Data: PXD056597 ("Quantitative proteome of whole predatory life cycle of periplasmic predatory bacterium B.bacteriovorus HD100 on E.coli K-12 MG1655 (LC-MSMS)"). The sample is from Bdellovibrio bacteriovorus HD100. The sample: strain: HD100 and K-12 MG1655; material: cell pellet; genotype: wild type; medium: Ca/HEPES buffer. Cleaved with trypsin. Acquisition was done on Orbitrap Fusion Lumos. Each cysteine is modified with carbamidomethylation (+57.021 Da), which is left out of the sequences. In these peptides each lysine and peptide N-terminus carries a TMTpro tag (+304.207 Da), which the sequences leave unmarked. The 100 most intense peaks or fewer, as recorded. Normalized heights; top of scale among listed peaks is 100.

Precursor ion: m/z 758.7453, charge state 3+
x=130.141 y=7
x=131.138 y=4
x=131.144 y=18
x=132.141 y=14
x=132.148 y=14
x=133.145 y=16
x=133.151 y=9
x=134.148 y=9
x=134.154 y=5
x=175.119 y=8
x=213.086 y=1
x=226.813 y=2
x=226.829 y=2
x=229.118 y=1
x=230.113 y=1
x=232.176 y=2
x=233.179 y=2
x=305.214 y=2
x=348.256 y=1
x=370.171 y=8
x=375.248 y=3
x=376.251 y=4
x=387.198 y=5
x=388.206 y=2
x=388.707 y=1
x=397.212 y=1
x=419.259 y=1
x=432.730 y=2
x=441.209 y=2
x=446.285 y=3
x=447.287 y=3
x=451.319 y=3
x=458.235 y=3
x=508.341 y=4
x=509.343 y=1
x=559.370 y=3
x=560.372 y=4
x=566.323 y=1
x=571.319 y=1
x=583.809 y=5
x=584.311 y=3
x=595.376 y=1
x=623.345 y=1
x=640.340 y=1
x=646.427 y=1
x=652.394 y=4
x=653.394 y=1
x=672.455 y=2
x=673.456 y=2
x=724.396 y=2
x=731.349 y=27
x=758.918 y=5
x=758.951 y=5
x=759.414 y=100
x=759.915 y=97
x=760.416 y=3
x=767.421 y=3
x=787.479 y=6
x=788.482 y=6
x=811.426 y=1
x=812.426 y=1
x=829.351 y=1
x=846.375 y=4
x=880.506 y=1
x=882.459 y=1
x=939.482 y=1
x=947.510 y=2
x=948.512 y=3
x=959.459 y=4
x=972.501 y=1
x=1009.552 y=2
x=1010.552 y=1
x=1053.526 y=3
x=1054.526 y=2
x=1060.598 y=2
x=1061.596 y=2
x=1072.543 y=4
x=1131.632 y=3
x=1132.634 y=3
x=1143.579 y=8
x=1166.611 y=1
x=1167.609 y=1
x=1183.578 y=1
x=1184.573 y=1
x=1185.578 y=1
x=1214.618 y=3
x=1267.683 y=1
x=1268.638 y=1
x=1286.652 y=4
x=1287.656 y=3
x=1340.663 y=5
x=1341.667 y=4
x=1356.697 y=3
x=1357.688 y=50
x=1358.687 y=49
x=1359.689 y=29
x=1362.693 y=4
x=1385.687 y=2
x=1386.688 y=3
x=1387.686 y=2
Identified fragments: [(131.144, "reporter ion"), (133.145, "reporter ion"), (132.141, "reporter ion"), (132.148, "reporter ion"), (133.151, "reporter ion"), (134.148, "reporter ion"), (130.141, "reporter ion"), (134.154, "reporter ion"), (131.138, "reporter ion"), (652.394, "y4"), (508.341, "y2"), (1053.526, "b8"), (767.421, "y5"), (451.319, "y1"), (1054.526, "b8+i"), (724.396, "b4"), (1009.552, "y7"), (305.214, "intact tag"), (811.426, "b5"), (595.376, "y3"), (880.506, "y6"), (882.459, "b6"), (939.482, "b7"), (509.343, "y2+i"), (419.259, "b1"), (653.394, "y4+i"), (1167.609, "b9+i"), (1166.611, "b9"), (1010.552, "y7+i"), (566.323, "b2"), (812.426, "b5+i"), (623.345, "b3")]
Proposed peptides:
1. NFGTSAGNLVELDGSGK, 90%
Modifications: only the fixed ones; Chemical formula: C86[13C]14H162N22[15N]4O33; Error: -0.4 ppm; Intensity explained: 20%; Bond coverage: 16 of 16; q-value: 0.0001; Precursor neutral mass: 2273.214 Da; Order taken from the database: none